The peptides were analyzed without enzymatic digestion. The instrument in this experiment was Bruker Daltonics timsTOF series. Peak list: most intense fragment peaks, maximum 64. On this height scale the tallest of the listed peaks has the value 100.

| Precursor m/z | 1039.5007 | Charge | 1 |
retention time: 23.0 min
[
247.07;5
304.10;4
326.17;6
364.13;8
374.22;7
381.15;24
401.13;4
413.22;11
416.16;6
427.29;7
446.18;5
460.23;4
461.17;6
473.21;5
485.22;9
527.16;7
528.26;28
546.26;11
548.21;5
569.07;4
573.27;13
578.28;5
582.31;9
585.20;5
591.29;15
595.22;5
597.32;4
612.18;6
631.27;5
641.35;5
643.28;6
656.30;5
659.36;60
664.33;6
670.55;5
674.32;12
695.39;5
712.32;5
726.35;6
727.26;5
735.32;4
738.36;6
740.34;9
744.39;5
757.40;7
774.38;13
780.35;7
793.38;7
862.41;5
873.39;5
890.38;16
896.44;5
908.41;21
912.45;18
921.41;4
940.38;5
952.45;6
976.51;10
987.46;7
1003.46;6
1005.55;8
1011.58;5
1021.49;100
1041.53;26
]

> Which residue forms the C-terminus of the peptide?
Leucine or isoleucine, L/I.

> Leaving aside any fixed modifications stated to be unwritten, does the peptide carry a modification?
Nope.

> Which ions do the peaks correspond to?
659.36  y6
774.38  y7 +D
381.15  b3 +QHD
591.29  b5 +PL
793.38  b7 +TT
908.41  b8 +D
641.35  y6-H2O
461.17  b4-NH3
573.27  b5-H2O
674.32  b6-H2O
890.38  b8-H2O
1021.49  p-H2O
326.17  DPL internal
528.26  PLTTD internal

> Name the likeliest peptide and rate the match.
1. QHDPLTTDL	0.99